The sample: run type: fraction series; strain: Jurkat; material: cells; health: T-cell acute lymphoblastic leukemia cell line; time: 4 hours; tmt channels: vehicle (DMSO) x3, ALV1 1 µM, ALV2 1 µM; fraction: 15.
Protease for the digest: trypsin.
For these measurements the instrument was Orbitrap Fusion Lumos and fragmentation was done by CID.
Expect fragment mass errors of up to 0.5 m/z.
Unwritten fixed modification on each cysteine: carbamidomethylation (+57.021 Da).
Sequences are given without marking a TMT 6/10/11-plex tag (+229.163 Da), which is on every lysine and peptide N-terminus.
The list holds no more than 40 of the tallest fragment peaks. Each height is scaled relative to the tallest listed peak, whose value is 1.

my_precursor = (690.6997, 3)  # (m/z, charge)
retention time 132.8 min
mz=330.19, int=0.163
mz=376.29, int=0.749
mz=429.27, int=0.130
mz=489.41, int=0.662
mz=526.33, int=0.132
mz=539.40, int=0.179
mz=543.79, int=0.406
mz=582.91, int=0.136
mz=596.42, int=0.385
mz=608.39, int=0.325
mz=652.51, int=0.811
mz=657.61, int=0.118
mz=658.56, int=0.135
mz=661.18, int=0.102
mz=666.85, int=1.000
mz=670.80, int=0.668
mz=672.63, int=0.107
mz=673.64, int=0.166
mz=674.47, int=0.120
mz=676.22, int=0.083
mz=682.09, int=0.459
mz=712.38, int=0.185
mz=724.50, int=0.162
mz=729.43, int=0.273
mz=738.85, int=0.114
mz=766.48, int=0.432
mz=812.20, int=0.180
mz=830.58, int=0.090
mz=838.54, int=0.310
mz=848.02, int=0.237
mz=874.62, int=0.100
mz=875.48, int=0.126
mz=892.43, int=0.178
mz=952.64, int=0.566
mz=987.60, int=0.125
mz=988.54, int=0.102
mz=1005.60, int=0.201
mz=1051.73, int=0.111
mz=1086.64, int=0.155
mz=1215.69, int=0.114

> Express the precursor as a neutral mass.
Computed: 2069.077 Da. Method: (m/z − 1.00728) × 3.

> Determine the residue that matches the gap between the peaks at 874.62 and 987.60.
The peaks are 112.98 apart, matching leucine or isoleucine (L/I) with residue mass 113.08.

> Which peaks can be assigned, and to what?
376.29 is y1; 539.40 is y2; 596.42 is y3; 724.50 is y4; 874.62 is b6; 987.60 is b7; 1086.64 is b8; 543.79 is b8^2; 1215.69 is b9; 608.39 is b9^2; 766.48 is b12^2; 848.02 is b13^2

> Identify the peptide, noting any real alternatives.
IATEDDLVEMQGYK - 0.99

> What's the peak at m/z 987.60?
Peak m/z 987.60 -> b7: the first 7 residues (IATEDDL), charge 1+.

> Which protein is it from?
Mitofusin-1 (MFN1, Q8IWA4), residues 48 to 61.